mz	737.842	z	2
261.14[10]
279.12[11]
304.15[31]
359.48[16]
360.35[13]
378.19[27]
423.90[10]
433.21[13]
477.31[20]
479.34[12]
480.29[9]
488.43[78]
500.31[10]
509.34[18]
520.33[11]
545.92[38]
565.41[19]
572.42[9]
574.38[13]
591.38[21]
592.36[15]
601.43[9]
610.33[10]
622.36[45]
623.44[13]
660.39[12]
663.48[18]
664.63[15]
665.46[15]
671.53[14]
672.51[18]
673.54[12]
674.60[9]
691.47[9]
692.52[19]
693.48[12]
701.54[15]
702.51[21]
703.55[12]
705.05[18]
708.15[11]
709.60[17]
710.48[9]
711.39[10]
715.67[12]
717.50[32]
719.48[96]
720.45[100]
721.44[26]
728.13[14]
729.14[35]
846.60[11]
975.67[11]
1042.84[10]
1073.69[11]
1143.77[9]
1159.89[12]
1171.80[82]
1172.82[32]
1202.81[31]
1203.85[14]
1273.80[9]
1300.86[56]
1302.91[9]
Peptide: [Carbamidomethyl]-VVEDEEQREER (0.70)
Neutral mass: 1473.669 Da
Fragment matches: 304.15 y2, 433.21 y3, 717.50 y5, 359.48 y5++, 846.60 y6, 423.90 y6++, 975.67 y7, 488.43 y7++, 545.92 y8++, 500.31 b4, 1042.84 b8, 1171.80 b9, 1300.86 b10, 572.42 y4-NH3, 1073.69 y8-NH3, 729.14 precursor-H2O++, 1172.82 b9 iso1

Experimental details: Organisms in this study: Mycoplasmoides genitalium G37 and Mycoplasma mycoides subsp. capri str. GM12. The study tests whether the surface protein hexosylation system, which uses hexoses cleaved from exogenous oligosaccharides, is conserved in minimal-genome mycoplasmas, including the synthetic minimal bacterium JCVI-Syn3A. Membrane-enriched proteins were digested and analysed by LC-MS/MS to find hexosylated peptides and sites. Sample conditions: strain: JCVI-Syn3A; material: membrane-enriched cell fraction; genotype: synthetic minimal genome; medium: SP4 medium with 3 mg/mL maltose; time: stationary phase; extract: trypsin/Lys-C digest, C18 cleanup. For digestion, trypsin was used. For these measurements the instrument was LTQ Orbitrap Velos Pro. MS2 resolution: low (0.5 m/z tolerance).